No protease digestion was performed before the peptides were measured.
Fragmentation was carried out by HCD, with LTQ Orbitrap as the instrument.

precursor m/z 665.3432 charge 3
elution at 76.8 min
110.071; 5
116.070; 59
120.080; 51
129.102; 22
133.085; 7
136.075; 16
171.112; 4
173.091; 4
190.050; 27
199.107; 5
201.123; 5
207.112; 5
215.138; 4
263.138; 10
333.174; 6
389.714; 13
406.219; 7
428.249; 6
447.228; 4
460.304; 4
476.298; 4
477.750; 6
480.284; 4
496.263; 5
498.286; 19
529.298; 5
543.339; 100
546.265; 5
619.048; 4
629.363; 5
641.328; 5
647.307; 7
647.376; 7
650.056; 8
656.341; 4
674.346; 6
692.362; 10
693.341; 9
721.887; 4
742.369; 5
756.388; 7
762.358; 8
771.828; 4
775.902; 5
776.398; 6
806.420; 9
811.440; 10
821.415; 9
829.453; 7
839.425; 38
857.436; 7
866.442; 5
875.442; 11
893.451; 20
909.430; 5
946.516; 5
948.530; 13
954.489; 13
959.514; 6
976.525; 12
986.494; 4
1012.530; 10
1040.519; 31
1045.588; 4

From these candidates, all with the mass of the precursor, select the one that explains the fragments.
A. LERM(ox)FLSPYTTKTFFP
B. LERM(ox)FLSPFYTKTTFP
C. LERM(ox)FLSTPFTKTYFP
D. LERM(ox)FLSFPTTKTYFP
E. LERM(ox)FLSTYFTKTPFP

LERM(ox)FLSFPTTKTYFP (D). Number of matched b and y ions: 8 for A, 9 for B, 9 for C, 13 for D and 8 for E.

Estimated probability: 99%
Peak identities: y1 at 116.070, Imm-F at 120.080, Imm-Y at 136.075, internal-PT-28 at 171.112, internal-PT at 199.107, internal-LS at 201.123, a2 at 215.138, y2 at 263.138, internal-PTTK at 428.249, b7^2 at 447.228, y8^2 at 477.750, internal-PTTKT at 529.298, b4 at 546.265, internal-PTTKTY at 692.362, b5 at 693.341, y6 at 756.388, b13-18^2 at 775.902, b13-17^2 at 776.398, b6 at 806.420, b7-64 at 829.453, y7-18 at 839.425, y7 at 857.436, b14^2 at 866.442, b7-18 at 875.442, b7 at 893.451, y8 at 954.489, b8-64 at 976.525, a8 at 1012.530, b8 at 1040.519